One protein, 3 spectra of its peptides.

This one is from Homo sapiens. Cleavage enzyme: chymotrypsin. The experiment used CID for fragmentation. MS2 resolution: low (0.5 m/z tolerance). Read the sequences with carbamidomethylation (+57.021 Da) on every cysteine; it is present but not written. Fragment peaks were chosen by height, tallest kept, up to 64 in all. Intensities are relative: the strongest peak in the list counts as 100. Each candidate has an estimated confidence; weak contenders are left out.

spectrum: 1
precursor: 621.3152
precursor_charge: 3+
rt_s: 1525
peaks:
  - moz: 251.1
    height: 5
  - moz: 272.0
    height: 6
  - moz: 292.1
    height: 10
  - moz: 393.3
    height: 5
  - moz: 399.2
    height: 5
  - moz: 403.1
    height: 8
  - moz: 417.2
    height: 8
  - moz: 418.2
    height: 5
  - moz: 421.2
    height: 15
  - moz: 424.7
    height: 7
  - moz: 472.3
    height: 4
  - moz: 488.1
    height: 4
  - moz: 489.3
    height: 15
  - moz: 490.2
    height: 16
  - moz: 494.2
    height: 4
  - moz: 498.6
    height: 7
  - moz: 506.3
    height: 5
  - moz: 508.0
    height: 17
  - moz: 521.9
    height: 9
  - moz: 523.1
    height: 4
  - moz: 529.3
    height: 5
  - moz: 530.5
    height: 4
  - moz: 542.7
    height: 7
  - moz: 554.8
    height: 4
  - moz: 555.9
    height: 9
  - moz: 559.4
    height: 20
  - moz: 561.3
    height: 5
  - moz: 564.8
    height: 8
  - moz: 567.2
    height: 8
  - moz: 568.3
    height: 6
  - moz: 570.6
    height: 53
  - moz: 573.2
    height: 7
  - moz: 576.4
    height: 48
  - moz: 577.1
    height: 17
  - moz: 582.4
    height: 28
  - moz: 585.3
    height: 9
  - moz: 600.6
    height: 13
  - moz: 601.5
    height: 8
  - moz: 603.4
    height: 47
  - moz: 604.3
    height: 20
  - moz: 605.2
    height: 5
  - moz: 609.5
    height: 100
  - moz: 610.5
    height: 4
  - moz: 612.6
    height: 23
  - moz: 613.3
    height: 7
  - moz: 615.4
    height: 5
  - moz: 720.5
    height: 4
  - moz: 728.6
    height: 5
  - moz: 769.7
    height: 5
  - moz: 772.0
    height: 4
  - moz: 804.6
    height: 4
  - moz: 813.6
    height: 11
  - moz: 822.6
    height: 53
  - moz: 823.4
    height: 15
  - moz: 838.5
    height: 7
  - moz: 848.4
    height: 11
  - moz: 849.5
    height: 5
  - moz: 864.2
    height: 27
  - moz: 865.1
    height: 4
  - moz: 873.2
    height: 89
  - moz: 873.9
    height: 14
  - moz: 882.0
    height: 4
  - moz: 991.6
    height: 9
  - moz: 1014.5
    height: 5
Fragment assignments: {"848.4": "y8", "570.6": "y11++ +GSF", "720.5": "y14++ +KDG", "838.5": "y16++ +HV", "559.4": "y16+++", "1014.5": "b10", "508.0": "b10++", "728.6": "b14++", "772.0": "b15++ +S", "822.6": "b16++ +T", "873.2": "b17++ +T", "582.4": "b17+++", "489.3": "y9-H2O++", "813.6": "b16-H2O++", "864.2": "b17-H2O++", "849.5": "y8 isotope"}
Match: SVHVKDGGSFPKTDSTTV, very high, 99%

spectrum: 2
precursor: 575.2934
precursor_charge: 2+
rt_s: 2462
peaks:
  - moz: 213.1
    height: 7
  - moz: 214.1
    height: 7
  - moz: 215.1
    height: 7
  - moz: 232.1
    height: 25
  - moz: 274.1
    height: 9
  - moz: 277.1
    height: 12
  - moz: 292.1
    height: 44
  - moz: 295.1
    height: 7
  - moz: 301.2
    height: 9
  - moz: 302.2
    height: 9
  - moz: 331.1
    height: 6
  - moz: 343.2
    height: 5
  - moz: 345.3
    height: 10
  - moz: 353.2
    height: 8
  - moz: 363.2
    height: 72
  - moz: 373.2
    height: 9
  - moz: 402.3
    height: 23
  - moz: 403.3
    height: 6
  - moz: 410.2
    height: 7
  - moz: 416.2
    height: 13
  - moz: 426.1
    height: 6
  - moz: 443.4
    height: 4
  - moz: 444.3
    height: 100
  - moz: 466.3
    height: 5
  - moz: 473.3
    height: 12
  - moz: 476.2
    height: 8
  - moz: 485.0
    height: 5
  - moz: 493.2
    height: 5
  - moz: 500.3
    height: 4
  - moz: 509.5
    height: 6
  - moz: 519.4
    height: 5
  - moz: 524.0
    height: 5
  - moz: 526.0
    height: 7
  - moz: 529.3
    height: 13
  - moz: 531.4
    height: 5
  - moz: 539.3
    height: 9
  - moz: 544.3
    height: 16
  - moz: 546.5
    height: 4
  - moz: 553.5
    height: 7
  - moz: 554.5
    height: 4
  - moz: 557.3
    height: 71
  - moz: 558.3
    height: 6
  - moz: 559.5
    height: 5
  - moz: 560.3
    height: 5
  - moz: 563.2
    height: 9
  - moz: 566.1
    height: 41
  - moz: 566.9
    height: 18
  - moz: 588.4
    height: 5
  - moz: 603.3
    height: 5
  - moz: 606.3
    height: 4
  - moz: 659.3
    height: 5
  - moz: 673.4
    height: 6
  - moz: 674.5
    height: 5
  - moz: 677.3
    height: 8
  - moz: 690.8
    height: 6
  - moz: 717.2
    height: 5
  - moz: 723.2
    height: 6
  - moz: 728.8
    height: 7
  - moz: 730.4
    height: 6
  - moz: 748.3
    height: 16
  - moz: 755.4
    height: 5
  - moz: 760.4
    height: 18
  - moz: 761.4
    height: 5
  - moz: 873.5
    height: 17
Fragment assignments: {"402.3": "y4", "473.3": "y5 +A", "544.3": "y6 +A", "673.4": "y7 +E", "760.4": "y8 +S", "873.5": "y9 +I", "277.1": "b2 +FE", "606.3": "b5 +ISE", "677.3": "b6 +A", "748.3": "b7 +A", "373.2": "b3-NH3", "588.4": "b5-H2O", "659.3": "b6-H2O", "730.4": "b7-H2O", "566.1": "p-H2O++", "403.3": "y4 isotope", "761.4": "y8 isotope"}
Match: FEISEAAPKGT, very high, 99%

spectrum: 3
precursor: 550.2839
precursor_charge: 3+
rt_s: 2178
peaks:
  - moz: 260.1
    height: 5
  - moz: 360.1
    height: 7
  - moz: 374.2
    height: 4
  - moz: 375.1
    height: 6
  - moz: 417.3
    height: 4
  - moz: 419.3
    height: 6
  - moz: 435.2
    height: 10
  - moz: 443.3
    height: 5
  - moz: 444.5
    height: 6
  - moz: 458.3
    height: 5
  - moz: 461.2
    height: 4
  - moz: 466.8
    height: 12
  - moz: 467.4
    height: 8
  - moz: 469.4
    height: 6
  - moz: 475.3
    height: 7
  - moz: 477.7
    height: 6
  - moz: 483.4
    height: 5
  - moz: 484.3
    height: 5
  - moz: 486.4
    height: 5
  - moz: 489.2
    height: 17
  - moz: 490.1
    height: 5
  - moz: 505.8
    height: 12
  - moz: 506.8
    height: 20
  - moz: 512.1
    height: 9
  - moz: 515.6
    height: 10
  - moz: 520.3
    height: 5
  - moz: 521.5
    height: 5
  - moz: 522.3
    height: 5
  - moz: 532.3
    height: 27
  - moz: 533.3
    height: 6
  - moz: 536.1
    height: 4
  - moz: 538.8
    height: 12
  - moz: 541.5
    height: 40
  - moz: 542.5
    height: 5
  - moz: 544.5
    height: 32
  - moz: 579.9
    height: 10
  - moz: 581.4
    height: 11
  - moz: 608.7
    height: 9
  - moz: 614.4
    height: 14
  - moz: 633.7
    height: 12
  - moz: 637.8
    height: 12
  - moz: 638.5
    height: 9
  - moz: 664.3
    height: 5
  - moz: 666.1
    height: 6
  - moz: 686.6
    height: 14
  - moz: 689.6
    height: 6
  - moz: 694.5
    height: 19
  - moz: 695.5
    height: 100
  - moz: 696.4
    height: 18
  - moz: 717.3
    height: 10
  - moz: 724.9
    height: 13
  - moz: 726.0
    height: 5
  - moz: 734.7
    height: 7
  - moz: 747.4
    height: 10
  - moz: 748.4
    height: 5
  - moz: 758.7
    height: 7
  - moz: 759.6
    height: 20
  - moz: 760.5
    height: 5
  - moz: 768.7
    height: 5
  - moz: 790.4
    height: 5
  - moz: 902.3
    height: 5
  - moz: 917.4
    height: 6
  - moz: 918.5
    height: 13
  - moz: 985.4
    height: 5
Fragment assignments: {"522.3": "y4", "747.4": "y6 +PK", "466.8": "y8++ +NA", "581.4": "y10++ +ND", "695.5": "y12++ +DI", "759.6": "y13++ +K", "506.8": "y13+++", "260.1": "b2 +MK", "717.3": "b6", "902.3": "b8 +NA", "694.5": "b12++", "637.8": "b11++ or y11++", "544.5": "p-H2O+++", "748.4": "y6 isotope"}
Match: MKDINDNAPKFLKD, very high, 99%

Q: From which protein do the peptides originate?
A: Protocadherin Fat 4 (FAT4, Q6V0I7).